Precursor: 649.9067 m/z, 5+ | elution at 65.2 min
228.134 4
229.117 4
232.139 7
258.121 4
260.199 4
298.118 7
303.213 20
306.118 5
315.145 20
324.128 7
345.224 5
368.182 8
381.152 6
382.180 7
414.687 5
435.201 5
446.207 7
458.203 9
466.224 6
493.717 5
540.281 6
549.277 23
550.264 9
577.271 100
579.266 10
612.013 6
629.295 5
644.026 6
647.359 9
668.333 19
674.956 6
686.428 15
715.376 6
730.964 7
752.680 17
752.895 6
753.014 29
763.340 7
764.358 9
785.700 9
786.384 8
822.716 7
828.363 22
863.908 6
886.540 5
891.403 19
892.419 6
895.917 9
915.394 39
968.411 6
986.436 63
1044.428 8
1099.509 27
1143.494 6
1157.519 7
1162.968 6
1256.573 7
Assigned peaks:
y2 303.213
y5 668.333
y6 828.363
y6++ 414.687
y7 915.394
y7++ 458.203
y8 986.436
y8++ 493.717
y9 1099.509
y9++ 550.264
y15++ 895.917
y19+++ 752.680
y20+++ 785.700
b3 324.128
b4 381.152
b6 577.271
b7 763.340
b7++ 382.180
b8 891.403
b8++ 446.207
y8-H2O 968.411
y15-CH4SO++ 863.908
b3-H2O 306.118
a6 549.277
int(QV) 228.134
int(AW) 258.121
int(WQ) 315.145
y19+++ iso1 753.014
Suggested sequence: GHEGPVWQVAWAHPM[Oxidation]YGNILASC[Carbamidomethyl]SYDRK (fairly confident)
Modifications: oxidation on M15 and carbamidomethylation on C23
Precursor error: +0.0 ppm
Explained intensity: 72%
Backbone bonds with an ion: 13 of 27
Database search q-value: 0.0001
Protein match: Protein SEC13 homolog (Sec13, Q9D1M0)
Location: 55-82
Taxon: Mus musculus
Observed mass: 3244.497 Da

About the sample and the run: The sample originates from Mus musculus. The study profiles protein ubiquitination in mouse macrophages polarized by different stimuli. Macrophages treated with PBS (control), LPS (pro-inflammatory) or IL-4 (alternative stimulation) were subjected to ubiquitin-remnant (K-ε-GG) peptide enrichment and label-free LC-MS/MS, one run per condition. Urea lysis, DTT reduction, iodoacetamide alkylation, trypsin digestion, C18 desalting, K-ε-GG antibody enrichment (PTMScan); nanoLC on 30 cm C18 column, Q Exactive Plus data-dependent top 10, positive mode. Sample conditions: material: macrophages; treatment: lipopolysaccharide; extract: K-ε-GG ubiquitin remnant peptide enrichment. Peptides were generated by digestion with trypsin. Fragmentation = HCD.